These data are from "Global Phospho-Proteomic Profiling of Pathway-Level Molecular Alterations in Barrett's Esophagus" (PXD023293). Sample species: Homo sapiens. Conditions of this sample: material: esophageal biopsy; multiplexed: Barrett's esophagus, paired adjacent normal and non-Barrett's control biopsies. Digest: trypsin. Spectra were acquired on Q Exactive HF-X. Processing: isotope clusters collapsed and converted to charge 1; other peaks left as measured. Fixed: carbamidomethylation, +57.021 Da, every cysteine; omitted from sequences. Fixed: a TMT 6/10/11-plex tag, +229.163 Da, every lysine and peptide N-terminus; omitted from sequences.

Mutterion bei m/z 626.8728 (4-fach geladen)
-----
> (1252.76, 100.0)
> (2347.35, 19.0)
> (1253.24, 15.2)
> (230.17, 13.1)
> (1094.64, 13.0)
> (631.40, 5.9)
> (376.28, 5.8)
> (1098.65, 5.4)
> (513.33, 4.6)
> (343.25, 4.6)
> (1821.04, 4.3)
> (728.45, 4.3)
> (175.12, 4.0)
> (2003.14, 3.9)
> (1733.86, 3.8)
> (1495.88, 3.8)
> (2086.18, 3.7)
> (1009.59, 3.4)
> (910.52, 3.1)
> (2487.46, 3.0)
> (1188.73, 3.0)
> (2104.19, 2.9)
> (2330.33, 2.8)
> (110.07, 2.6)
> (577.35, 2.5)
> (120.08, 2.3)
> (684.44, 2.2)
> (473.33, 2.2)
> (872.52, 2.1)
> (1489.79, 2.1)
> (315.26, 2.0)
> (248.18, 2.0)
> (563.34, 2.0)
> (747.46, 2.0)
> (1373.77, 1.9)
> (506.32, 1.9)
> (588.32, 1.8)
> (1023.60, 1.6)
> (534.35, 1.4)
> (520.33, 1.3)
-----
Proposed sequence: AAVGRPLDKHEGALETLLR, 0.90
Calculated mass: 2503.4640 Da
Precursor error: -0.8 ppm
Intensity explained: 17%
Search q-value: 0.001
Precursor neutral mass: 2503.462 Da
Peak annotations:
mz,ion
110.07,immonium H
175.12,y1
230.17,intact tag
684.44,b5
872.52,y8
1009.59,b8
1495.88,y11
1821.04,y14
2003.14,b15
2086.18,b16-H2O
2104.19,b16